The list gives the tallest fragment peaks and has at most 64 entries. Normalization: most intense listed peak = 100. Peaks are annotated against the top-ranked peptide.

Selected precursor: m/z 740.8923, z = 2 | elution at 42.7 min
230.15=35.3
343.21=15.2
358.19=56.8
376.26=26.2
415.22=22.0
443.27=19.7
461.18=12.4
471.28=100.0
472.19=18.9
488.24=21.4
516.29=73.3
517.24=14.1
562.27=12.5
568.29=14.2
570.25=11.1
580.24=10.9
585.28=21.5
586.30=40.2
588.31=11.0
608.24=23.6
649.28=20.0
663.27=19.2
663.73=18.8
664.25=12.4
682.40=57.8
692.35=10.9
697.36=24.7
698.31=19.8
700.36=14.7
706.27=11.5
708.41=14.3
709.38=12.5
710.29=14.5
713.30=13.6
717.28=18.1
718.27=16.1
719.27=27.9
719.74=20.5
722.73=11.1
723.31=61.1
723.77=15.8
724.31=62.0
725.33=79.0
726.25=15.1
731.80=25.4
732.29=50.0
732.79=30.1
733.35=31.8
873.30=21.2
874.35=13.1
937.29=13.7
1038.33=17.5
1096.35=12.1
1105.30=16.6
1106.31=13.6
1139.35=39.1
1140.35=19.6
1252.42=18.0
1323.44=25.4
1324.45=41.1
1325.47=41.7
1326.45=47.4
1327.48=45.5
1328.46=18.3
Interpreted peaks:
- 358.19: y1-H2O
- 732.29: precursor-H2O 2+
- 732.79: precursor-NH3 2+
- 376.26: y1
- 608.24: b4
- 488.24: y2-NH3
- 873.30: y6
- 649.28: y4
- 443.27: b3-H2O
- 874.35: y6 isotope
- 562.27: y3
- 461.18: b3
- 580.24: a4
Proposed peptide: [TMT6plex]-SGSFHSSGEK[TMT6plex]
Certainty: highly likely, 90%
Molecular formula: C58[13C]8H103N15[15N]2O21 | Calculated mass: 1479.7724 Da | Mass error: -1.6 ppm | Bond coverage: 5 of 9 | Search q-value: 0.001 | Protein: Pre-B-cell leukemia transcription factor-interacting protein 1 (PBXIP1, Q96AQ6) | Position in protein: 545-554 | Measured neutral mass: 1479.770 Da | Residues whose order the peaks leave open: S1-S3, H5-S6, G8-E9

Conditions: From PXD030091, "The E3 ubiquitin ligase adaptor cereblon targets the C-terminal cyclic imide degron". Organisms in this study: Homo sapiens and Bos taurus. Sample details: strain: MM.1S; material: cells. Proteins were cut into peptides with trypsin. Fragment spectra were generated by CID and measured on Orbitrap Fusion Lumos. The fragment scans are low resolution (about ±0.5 m/z).